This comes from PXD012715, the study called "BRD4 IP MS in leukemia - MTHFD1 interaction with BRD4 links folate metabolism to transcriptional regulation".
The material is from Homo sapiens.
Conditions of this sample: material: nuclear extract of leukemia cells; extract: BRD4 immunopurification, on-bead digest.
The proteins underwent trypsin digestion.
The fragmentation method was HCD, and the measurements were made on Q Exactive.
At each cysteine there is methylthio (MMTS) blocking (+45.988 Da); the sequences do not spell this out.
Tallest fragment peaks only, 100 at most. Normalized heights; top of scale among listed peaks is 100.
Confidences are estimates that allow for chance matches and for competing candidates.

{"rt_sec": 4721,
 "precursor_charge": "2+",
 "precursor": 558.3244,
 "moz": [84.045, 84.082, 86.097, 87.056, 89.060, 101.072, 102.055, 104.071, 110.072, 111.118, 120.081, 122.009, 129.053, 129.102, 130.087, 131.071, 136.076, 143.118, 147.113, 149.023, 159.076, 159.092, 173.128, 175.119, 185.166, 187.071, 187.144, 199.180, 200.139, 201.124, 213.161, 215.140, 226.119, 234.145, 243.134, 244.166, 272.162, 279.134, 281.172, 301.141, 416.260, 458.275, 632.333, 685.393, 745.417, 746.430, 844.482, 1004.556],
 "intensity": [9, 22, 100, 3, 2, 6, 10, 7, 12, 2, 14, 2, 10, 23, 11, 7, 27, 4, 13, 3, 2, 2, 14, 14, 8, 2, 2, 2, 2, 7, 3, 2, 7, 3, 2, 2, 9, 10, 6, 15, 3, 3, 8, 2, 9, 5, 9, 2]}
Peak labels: 175.119 (y1+), 416.260 (y3+), 632.333 (y5+), 745.417 (y6+), 844.482 (y7+), 159.076 (b2+), 272.162 (b3+), 244.166 (a3+), 84.045 (immonium Q-NH3), 86.097 (immonium L/I), 101.072 (immonium Q)
Best hit: TGLVLTDIQR (confidence 99%)
Elemental formula: C48H86N14O16
Bonds covered: 6 of 9
Protein's organism: Homo sapiens
Precursor neutral mass: 1114.634 Da